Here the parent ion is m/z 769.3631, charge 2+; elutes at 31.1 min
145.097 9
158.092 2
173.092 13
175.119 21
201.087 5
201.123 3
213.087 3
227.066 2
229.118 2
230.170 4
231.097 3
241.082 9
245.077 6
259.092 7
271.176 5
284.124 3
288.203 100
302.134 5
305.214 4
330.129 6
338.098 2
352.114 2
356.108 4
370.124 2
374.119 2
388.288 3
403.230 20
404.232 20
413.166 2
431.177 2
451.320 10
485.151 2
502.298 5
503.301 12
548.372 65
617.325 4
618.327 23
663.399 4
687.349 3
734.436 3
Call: TAEEEDEADPK(tmtpro)
Probability correct: 99%
Mass error: +0.0 ppm
Share of listed intensity explained: 33%
Cleavages seen: 7 of 10
Source protein: Parathymosin (Ptms, Q9D0J8)
Observed mass: 1536.712 Da
Annotated peaks: 548.372 y2; 173.092 b2; 451.320 y1; 145.097 a2; 330.129 internal AEE; 302.134 b3; 356.108 internal EED-H2O; 663.399 y3; 305.214 intact tag; 284.124 b3-H2O; 734.436 y4; 374.119 internal EED; 431.177 b4; 413.166 b4-H2O

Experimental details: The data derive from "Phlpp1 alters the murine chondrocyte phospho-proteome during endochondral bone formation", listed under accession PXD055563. Sample from Mus musculus. Sample details: material: chondrocytes; extract: total protein (unenriched); fraction: 06. Proteins were cut into peptides with trypsin. For these measurements the instrument was Orbitrap Fusion Lumos.